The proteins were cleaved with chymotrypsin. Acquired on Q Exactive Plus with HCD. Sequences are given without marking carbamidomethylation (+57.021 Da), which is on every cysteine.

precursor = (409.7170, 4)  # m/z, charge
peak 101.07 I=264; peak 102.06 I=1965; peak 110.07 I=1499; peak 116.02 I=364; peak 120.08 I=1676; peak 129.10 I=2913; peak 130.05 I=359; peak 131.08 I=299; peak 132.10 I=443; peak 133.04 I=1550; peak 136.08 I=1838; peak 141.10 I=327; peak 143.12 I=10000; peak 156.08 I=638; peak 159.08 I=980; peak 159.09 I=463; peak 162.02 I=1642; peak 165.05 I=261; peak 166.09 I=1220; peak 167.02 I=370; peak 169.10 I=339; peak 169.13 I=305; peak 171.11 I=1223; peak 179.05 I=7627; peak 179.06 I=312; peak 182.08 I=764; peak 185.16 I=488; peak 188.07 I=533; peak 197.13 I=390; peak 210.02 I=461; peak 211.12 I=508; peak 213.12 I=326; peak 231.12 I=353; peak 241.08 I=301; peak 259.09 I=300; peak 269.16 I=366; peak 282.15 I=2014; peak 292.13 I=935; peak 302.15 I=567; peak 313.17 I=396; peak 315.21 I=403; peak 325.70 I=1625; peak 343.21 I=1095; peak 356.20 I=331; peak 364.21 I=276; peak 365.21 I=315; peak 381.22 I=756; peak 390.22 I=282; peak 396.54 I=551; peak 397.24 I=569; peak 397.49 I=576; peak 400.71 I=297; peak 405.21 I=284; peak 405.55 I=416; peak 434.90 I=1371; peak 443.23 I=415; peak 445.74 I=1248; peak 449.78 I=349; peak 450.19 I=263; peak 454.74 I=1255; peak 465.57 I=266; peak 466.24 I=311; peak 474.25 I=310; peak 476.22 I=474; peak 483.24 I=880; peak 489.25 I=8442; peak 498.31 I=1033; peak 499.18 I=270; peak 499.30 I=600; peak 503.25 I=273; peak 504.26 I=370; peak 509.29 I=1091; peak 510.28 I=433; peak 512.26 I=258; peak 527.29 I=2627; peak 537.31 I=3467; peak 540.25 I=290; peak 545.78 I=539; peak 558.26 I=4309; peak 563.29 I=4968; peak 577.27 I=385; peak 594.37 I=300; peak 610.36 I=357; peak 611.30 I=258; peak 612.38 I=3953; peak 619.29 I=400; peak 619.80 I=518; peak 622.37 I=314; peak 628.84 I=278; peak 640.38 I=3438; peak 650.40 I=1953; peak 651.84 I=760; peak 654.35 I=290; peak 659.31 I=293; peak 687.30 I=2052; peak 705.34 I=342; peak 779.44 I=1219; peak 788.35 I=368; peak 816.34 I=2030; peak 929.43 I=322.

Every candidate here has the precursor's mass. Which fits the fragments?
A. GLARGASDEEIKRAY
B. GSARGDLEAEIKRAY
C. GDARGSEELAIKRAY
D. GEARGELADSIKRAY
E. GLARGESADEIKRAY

A fits best. Matches among the b and y ions: 13 for A, 7 for B, 5 for C, 5 for D and 11 for E.

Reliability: 0.99
Peak annotations:
y1 182.08
y4 537.31
y4(2+) 269.16
y5 650.40
y5(2+) 325.70
y6 779.44
y6(2+) 390.22
y7(2+) 454.74
y8(2+) 512.26
y11(2+) 619.80
y12(3+) 465.57
y13(3+) 489.25
b2 171.11
y7-H2O(2+) 445.74
y8-H2O(2+) 503.25
b4-NH3 381.22
a2 143.12
prec-H2O(4+) 405.21
int(ARGA) 356.20
E immonium 102.06
Y immonium 136.08